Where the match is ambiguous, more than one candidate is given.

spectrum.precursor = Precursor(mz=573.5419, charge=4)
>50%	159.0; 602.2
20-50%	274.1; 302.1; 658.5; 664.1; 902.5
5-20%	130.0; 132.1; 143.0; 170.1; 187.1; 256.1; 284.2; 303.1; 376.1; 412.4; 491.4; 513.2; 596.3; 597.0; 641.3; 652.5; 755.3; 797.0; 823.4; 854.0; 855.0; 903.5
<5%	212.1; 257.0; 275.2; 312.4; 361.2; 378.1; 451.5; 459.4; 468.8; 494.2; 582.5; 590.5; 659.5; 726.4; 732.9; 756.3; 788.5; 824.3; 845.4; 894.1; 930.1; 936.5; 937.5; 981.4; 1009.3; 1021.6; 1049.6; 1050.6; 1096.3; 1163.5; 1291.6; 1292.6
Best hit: DWWPNQLRVDLLNQHSNR
Est. probability: 0.99
PTMs: none | Elemental formula: C101H151N33O29 | Calculated mass: 2290.1355 Da | Precursor error: +1.3 ppm | Matched intensity: 63% | Bonds covered: 10 of 17 | Measured neutral mass: 2290.138 Da
Marked peaks:
159.0 imm(W)
274.1 a2
284.2 b2-H2O or b4-H2O^2
302.1 b2
376.1 y3
378.1 y6^2
491.4 y8^2
513.2 y4
596.3 y15-H2O^3 or y15-NH3^3
602.2 y15^3
641.3 y5
664.1 y16^3
732.9 y12^2
755.3 y6
756.3 y6 isotope
797.0 y13^2
854.0 y14^2
902.5 y15^2
981.4 y8

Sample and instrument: Digestion was done with trypsin. Setup: Orbitrap Fusion, HCD. Low-resolution MS/MS; allow 0.5 m/z on fragment masses.